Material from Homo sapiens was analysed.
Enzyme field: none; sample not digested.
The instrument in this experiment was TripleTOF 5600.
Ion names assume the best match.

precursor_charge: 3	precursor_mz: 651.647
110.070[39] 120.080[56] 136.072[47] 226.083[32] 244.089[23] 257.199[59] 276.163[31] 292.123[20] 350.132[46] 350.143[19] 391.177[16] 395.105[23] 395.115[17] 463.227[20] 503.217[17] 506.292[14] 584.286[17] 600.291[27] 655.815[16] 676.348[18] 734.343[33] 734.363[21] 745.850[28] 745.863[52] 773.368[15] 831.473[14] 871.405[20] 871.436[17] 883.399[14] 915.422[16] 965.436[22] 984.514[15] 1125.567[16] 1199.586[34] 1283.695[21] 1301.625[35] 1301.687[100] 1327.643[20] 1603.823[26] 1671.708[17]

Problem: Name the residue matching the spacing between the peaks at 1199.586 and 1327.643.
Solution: Gap 128.057: glutamine (Q), residue mass 128.059.

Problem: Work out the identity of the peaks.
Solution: 276.163: y2 | 734.343: y6 | 871.405: y7 | 984.514: y8 | 1199.586: y11 | 600.291: y11^2 | 1327.643: y12 | 745.850: y13^2 | 1603.823: y14 | 584.286: y15^3 | 350.132: b3 | 463.227: b4 | 1125.567: y10-17 | 655.815: y12-17^2 | 773.368: b14-17^2 | 110.070: imm H | 120.080: imm F

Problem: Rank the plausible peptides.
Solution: SDFIYQGASLHNQTDRT - very strong, 99%